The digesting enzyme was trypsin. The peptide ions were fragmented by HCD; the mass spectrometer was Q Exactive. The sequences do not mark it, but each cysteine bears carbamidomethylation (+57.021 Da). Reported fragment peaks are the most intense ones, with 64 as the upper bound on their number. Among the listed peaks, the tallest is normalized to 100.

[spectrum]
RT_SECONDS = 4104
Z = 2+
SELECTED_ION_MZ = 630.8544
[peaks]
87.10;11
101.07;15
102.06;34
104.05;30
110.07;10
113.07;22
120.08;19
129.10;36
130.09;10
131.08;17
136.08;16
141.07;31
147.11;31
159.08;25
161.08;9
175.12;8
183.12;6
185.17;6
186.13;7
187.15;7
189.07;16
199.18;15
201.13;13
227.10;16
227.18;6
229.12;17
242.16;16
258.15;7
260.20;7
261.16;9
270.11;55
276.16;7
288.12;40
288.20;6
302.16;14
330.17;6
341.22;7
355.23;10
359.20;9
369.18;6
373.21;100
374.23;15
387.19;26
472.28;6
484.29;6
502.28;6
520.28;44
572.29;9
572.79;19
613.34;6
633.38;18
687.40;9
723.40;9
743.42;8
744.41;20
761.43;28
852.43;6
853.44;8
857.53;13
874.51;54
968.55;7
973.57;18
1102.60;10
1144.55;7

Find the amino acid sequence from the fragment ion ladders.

The neutral mass of the precursor (m/z 630.8544, 2+) is 1259.694 Da.

Starting from water plus a proton (19.018), the y series reads from the C-terminus:
y1 147.11: +128.09 = K
y2 276.16: +129.05 = E
y3 373.21: +97.05 = P
y4 520.28: +147.07 = F
y5 633.38: +113.10 = L/I
y6 761.43: +128.05 = Q
y7 874.51: +113.08 = L/I
y8 973.57: +99.06 = V
Whole peptide (MH+) minus the last y ion: 287.13 = possibly M + R, or T + W (order not shown)

We read the b series from the N-terminus, starting from a proton (1.007):
b2 159.08: +158.07 = possibly A + S, or G + T (order not shown)
b3 288.12: +129.04 = E
b4 387.19: +99.07 = V

Partial sequence: <gap 158.07>EVLQLFPEK. Read L as L or I.

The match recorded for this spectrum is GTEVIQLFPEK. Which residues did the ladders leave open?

- GT: calculated 158.069, observed 158.07
Whole peptide: calculated 1259.676 Da, measured 1259.694.

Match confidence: firm
Peaks accounted for: 373.21 (y3) | 270.11 (b3-H2O) | 874.51 (y7) | 520.28 (y4) | 288.12 (b3) | 129.10 (y1-H2O) | 102.06 (E immonium) | 141.07 (b2-H2O) | 147.11 (y1) | 761.43 (y6) | 387.19 (b4) | 159.08 (b2) | 744.41 (y6-NH3) | 120.08 (F immonium) | 633.38 (y5) | 973.57 (y8) | 131.08 (a2) | 229.12 (EV internal) | 227.10 (PE internal) | 101.07 (Q immonium) | 201.13 (EV-CO internal) | 130.09 (y1-NH3) | 723.40 (b7-H2O) | 261.16 (LF internal) | 359.20 (a4) | 743.42 (y6-H2O) | 341.22 (VIQ internal) | 276.16 (y2) | 258.15 (y2-H2O) | 330.17 (TEV internal) | 369.18 (b4-H2O) | 502.28 (y4-H2O)